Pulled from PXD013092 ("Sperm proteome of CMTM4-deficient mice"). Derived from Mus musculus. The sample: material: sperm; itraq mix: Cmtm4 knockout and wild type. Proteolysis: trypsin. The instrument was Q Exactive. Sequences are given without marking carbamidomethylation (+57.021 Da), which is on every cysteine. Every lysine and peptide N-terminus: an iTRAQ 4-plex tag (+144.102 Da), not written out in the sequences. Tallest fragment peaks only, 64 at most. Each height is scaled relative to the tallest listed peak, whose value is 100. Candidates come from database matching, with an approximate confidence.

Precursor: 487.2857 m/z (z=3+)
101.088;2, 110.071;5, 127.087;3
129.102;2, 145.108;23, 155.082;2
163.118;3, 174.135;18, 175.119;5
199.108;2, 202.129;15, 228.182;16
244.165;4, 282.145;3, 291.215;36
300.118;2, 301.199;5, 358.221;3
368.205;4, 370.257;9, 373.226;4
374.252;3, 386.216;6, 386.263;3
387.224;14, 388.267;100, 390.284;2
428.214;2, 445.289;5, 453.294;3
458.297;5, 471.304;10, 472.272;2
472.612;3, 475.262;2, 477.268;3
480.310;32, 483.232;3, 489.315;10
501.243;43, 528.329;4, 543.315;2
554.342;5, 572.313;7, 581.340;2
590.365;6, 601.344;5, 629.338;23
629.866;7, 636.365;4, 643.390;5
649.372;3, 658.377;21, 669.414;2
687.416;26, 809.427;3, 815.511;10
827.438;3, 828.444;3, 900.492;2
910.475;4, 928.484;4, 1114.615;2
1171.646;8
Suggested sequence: GPSDKPTTPK, probability 0.99
PTMs: only the fixed ones | Calculated mass: 1458.8408 Da | Precursor error: -3.8 ppm | Explained intensity: 66% | Protein: Calcium-binding tyrosine phosphorylation-regulated protein (Cabyr, Q9D424) | Residues: 140-149 | Observed mass: 1458.835 Da | Residues the ladder does not order: none
Peak labels: {"145.108": "whole tag", "174.135": "a1", "199.108": "internal-PT", "202.129": "b1", "291.215": "y1", "300.118": "internal-PSD", "358.221": "a3", "368.205": "b3-H2O", "370.257": "y2-H2O", "386.216": "b3", "387.224": "b5^2", "388.267": "y2", "471.304": "y3-H2O", "475.262": "internal-SDK", "477.268": "b7-H2O^2", "480.310": "y6^2", "483.232": "b4-H2O", "489.315": "y3", "501.243": "b4", "572.313": "internal-PSDK", "581.340": "y8^2", "590.365": "y4", "629.866": "y9^2", "687.416": "y5"}